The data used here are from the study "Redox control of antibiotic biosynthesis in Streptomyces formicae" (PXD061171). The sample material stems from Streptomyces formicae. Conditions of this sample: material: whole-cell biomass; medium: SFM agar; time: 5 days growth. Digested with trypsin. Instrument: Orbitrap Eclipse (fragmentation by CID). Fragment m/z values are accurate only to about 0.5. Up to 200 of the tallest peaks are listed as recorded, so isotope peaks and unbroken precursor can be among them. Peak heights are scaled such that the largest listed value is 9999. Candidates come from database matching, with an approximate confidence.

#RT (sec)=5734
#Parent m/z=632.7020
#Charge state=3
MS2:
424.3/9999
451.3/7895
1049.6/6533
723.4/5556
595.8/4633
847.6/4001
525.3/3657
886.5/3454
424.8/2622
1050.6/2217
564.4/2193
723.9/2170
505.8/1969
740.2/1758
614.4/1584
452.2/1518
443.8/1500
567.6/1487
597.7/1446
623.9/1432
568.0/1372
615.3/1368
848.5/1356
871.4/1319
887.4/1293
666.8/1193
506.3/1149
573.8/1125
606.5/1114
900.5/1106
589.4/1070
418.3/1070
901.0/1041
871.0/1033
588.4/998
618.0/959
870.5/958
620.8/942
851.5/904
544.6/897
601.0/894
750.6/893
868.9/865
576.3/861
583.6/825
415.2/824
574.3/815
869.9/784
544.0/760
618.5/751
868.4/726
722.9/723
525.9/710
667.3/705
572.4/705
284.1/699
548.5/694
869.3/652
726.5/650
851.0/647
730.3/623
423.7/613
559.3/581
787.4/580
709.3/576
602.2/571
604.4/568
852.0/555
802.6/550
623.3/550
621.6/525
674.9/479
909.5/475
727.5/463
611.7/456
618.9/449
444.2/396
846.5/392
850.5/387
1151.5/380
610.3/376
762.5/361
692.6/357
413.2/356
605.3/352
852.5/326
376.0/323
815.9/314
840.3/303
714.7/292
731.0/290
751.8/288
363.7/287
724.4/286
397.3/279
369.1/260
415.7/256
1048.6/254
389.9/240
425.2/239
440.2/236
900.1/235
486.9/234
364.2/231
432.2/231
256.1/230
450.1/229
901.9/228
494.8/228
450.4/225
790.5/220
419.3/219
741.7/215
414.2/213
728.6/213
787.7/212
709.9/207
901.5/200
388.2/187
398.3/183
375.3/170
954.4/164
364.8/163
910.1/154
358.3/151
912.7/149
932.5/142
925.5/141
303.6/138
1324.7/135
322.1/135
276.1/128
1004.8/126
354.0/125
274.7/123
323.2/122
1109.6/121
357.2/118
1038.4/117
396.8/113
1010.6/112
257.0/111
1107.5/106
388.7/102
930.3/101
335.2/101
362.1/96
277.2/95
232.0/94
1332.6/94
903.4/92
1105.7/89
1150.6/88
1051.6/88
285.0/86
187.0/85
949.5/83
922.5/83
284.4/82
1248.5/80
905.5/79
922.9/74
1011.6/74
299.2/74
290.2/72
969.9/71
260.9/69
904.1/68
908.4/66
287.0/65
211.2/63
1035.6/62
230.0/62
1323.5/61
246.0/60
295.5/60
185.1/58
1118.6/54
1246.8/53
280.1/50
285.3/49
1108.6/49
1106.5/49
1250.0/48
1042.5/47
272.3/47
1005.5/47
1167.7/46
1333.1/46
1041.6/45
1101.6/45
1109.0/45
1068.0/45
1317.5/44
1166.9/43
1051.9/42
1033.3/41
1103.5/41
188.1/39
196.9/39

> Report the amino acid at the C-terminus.
Residue: lysine (K).

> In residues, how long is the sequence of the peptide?
It has 10 residues.

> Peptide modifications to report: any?
Reportable modification: yes; a TMTpro tag on the N-terminus and a TMTpro tag on K10.

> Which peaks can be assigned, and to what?
y1 at 451.3 | y2 at 564.4 | y3 at 750.6 | y4 at 847.6 | y4++ at 424.3 | y5++ at 505.8 | b3 at 610.3 | b5 at 886.5 | b5++ at 443.8 | b6 at 1049.6 | b6++ at 525.3 | b7++ at 573.8 | b8++ at 666.8 | b9++ at 723.9 | y1 isotope at 452.2 | y4 isotope at 848.5 | b5 isotope at 887.4 | b6 isotope at 1050.6

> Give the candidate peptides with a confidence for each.
[TMTpro]-YAALYYPWIK[TMTpro]
How sure: 0.99
Competing matches: n/a

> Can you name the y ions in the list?
y1, y2, y3, y4 and y5.

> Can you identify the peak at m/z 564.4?
m/z 564.4 = y2; the last 2 residues (IK), charge 1+.

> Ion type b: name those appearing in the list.
b3, b5, b6, b7, b8 and b9.